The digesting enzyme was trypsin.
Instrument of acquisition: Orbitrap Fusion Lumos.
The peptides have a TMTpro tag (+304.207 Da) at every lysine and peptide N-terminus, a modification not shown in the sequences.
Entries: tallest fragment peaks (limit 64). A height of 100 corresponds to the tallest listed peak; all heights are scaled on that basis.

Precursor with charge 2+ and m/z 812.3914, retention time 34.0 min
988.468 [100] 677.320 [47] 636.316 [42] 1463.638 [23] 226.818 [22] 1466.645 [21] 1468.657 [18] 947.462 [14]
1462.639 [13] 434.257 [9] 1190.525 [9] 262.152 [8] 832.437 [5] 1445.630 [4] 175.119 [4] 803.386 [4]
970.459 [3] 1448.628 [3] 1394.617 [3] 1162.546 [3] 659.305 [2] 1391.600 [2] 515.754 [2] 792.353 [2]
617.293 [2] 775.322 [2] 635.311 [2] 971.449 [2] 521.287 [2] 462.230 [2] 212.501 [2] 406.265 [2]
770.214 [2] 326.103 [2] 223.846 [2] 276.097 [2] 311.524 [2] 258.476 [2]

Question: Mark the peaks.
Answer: {"175.12": "y_1", "262.15": "y_2", "462.23": "y_4", "677.32": "y_6", "792.35": "y_7", "988.47": "y_9", "1190.53": "y_11", "434.26": "b_1", "521.29": "b_2", "636.32": "b_3", "832.44": "b_5", "947.46": "b_6", "1162.55": "b_8", "659.31": "y_6-H2O", "775.32": "y_7-NH3", "970.46": "y_9-H2O", "971.45": "y_9-NH3", "406.27": "a_1", "803.39": "prec-H2O 2+"}

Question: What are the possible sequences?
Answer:
1) ESDPVDTNAESR (confident)

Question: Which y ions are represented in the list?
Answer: y1, y2, y4, y6, y7, y9 and y11.